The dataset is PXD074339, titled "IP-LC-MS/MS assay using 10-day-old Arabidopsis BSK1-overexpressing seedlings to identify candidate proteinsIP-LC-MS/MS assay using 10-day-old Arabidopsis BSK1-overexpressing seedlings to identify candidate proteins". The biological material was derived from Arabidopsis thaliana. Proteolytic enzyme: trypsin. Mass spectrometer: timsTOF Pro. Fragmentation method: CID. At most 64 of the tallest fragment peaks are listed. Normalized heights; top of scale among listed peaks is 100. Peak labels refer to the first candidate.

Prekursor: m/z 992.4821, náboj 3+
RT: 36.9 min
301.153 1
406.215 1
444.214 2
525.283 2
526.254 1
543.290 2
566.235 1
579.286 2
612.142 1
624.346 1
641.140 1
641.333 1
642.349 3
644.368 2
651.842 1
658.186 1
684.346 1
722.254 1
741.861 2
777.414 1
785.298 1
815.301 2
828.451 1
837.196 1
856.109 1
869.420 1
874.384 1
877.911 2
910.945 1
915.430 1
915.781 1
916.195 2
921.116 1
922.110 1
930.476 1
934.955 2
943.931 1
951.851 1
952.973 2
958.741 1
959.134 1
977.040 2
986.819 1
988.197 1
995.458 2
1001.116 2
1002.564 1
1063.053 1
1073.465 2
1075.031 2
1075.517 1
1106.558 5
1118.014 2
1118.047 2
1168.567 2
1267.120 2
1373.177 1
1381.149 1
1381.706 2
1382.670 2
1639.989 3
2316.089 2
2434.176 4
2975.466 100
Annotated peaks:
y9: 1106.558
y20²⁺: 1118.014
y25²⁺: 1381.149
b4: 444.214
b5: 543.290
b6: 642.349
b8: 828.451
y21-H2O: 2316.089
b5-NH3: 526.254
b6-H2O: 624.346
p-NH3³⁺: 986.819
Putative peptide: TINDVVVSESNHELASSSPSEFEKNQK
Estimated confidence: 60%
Precursor neutral mass: 2974.424 Da